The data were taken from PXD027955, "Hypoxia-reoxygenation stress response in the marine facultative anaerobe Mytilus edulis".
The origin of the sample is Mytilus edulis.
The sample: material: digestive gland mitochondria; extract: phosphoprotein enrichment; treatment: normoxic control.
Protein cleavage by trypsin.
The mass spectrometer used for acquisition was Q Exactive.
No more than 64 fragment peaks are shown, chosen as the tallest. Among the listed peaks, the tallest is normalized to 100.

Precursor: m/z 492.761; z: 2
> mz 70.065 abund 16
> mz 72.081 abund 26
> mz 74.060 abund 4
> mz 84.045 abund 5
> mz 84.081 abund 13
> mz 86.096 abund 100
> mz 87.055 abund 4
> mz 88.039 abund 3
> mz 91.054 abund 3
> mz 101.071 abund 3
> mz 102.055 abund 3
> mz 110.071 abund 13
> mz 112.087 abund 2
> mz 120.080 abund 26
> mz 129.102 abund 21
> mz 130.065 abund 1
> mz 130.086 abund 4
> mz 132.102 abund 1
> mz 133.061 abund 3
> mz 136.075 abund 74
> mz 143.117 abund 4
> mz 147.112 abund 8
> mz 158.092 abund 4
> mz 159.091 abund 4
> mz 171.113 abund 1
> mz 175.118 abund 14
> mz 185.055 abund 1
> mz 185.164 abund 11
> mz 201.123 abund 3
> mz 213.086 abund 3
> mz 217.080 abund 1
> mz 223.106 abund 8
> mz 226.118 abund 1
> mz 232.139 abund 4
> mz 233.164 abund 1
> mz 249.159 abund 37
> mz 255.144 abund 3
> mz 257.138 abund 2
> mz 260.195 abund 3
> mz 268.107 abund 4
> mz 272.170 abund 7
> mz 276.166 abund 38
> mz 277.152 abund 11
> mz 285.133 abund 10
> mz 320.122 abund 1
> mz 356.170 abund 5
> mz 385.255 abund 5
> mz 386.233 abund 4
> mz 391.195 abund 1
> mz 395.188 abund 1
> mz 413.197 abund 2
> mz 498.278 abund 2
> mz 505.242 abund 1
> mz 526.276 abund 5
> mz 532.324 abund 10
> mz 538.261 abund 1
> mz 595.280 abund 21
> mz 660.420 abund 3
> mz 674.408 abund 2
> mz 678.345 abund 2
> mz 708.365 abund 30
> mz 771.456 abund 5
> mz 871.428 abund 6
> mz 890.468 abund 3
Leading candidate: LYLGFDTR - firm
Formula: C46H69N11O13
Monoisotopic mass: 983.5076 Da
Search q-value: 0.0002
From protein: TGM1 (MEDL_25319, A0A8S3RWN7)
Protein positions: 388-395
Observed mass: 983.507 Da
Peak identities:
immonium T 74.060
immonium L/I 86.096
immonium D 88.039
immonium R-NH3 112.087
immonium F 120.080
immonium Y 136.075
int(LG-CO) 143.117
y1-NH3 158.092
int(LG) 171.113
y1 175.118
int(DT) 217.080
a2 249.159
y2 276.166
b2 277.152
int(GFD) 320.122
y3 391.195
y4 538.261
y5 595.280
y6 708.365
y7 871.428